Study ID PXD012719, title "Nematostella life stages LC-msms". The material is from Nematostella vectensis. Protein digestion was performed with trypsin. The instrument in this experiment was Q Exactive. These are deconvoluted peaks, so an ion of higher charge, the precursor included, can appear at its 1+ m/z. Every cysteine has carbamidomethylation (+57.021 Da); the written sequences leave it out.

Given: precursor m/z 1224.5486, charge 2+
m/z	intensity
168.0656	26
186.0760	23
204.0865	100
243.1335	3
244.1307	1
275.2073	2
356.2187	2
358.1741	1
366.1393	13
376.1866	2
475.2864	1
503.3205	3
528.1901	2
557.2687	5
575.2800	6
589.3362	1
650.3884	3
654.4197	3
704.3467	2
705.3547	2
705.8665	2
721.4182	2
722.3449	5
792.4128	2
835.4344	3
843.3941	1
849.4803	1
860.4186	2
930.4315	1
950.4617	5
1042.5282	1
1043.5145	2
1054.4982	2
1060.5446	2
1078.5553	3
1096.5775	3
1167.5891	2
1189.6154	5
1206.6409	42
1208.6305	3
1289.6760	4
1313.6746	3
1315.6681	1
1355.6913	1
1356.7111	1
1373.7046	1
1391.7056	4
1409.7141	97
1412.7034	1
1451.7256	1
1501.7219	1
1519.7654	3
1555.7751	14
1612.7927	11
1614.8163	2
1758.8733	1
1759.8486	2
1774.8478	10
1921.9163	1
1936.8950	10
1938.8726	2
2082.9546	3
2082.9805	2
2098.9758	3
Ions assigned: y4 475.29; y5 589.34; y6 704.35; b2 243.13; b3 356.22; b7 860.42; b9 1060.54; b7-NH3 843.39; b8-NH3 930.43; b9-H2O 1042.53; b9-NH3 1043.51; HexNAc-2H2O oxonium 168.07; HexNAc-H2O oxonium 186.08; HexNAc oxonium 204.09; HexHexNAc oxonium 366.14; Hex2HexNAc oxonium 528.19; Y1++ 705.35; Y0 1206.64; Y1 1409.71; Y1+Fuc 1555.78; Y2 1612.79; Y2+Fuc 1758.87; Y3 1774.85; Y4 1936.90; Y5 2098.98; internal LFD 376.19
Assignment: LELFDN[Glycan:HexNAc3Hex3Fuc1]QSIK (very likely)
Modified residues: an N-glycan of composition HexNAc3Hex3Fuc1 on N6 | Monoisotopic mass: 2447.0837 Da | Error: -0.4 ppm | Protein match: Vitellogenin (NEMVEDRAFT_v1g205229, A7S177) | Residues: 1327-1336 | Species: Nematostella vectensis | Residues whose order the peaks leave open: L1-E2, S8-I9